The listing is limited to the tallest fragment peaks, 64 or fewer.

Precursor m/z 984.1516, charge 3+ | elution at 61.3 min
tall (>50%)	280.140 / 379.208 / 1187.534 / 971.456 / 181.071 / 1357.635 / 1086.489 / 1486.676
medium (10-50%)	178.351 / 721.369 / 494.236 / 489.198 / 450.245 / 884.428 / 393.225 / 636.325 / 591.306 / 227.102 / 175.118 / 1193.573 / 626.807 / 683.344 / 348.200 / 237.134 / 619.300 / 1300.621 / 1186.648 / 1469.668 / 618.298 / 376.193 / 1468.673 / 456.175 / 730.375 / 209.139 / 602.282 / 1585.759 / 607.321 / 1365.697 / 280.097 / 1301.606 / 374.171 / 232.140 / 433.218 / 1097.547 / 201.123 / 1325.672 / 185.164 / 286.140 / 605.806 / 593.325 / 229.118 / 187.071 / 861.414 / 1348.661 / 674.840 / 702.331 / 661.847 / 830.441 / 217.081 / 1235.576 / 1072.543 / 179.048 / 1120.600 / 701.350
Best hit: [+43.0058]-HVLGWKPEFDLVEGLTDSYNLDFGR
Confidence: highly likely
Modifications: carbamylation on the N-terminus; Formula: C135H196N34O41; Monoisotopic mass: 2949.4297 Da; Matched intensity: 75%; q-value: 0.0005; Residues whose order the peaks leave open: K6-D10
Labelled peaks: [(175.118, "y1"), (181.071, "b1"), (187.071, "internal EG"), (201.123, "internal DL-28"), (217.081, "internal TD"), (227.102, "internal PE"), (229.118, "internal DL"), (232.140, "y2"), (280.140, "b2"), (286.140, "internal VEG"), (374.171, "internal PEF"), (379.208, "y3"), (393.225, "b3"), (450.245, "b4"), (489.198, "internal PEFD"), (494.236, "y4"), (602.282, "internal PEFDL"), (607.321, "y5"), (618.298, "b10-17^2"), (626.807, "b10^2"), (636.325, "b5"), (674.840, "b11-17^2"), (683.344, "b11^2"), (701.350, "internal PEFDLV"), (721.369, "y6"), (884.428, "y7"), (971.456, "y8"), (1086.489, "y9"), (1187.534, "y10"), (1235.576, "b10-17"), (1300.621, "y11"), (1348.661, "b11-17"), (1357.635, "y12"), (1365.697, "b11"), (1468.673, "y13-18"), (1469.668, "y13-17"), (1486.676, "y13"), (1585.759, "y14")]

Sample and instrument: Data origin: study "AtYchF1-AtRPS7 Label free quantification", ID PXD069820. This one is from Arabidopsis thaliana. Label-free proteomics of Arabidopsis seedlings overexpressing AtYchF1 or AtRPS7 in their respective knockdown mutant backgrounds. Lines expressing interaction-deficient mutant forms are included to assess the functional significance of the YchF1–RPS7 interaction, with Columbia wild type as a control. Proteins were digested with trypsin. Peptides were fragmented with HCD and the spectra were recorded on Orbitrap Fusion Lumos.